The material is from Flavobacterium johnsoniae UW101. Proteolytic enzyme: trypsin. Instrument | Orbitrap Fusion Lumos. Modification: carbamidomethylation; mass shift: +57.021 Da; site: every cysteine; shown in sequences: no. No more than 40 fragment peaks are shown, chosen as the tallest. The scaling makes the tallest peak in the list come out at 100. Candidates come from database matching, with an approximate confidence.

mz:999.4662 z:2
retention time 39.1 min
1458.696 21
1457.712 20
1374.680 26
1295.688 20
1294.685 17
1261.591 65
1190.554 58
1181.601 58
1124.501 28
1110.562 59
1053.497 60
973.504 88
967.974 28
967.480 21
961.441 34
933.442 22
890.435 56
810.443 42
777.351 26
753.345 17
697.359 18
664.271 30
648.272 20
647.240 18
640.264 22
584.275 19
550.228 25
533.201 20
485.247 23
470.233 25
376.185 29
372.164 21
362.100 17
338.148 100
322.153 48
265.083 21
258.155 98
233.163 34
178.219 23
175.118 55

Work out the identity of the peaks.
y1 +R 175.118
y2 +M[+31.9898] 338.148
y4 +PD 550.228
y5 +N 664.271
y6 +I 777.351
y7 +L 890.435
y8 +Y 1053.497
y9 +H 1190.554
y10 +A 1261.591
y11 +I 1374.680
b3 +LFD 376.185
y4-NH3 533.201
y5-NH3 647.240
y12-CH4SO 1457.712
a2 233.163
internal AHY 372.164
internal IAHY 485.247

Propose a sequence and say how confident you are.
1) LFDTM[+15.9949]IAHYLINPDM[+31.9898]R (prob. 90%)

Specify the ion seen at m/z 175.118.
The identity of the m/z 175.118 peak is y1: the last residue (R), charge 1+.

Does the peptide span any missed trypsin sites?
No missed cleavages.

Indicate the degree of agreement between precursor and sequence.
Theoretical m/z 999.4766; mass error -10.4 ppm.

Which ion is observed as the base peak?
You are looking at y2 at m/z 338.148, which corresponds to the last 2 residues (MR), charge 1+.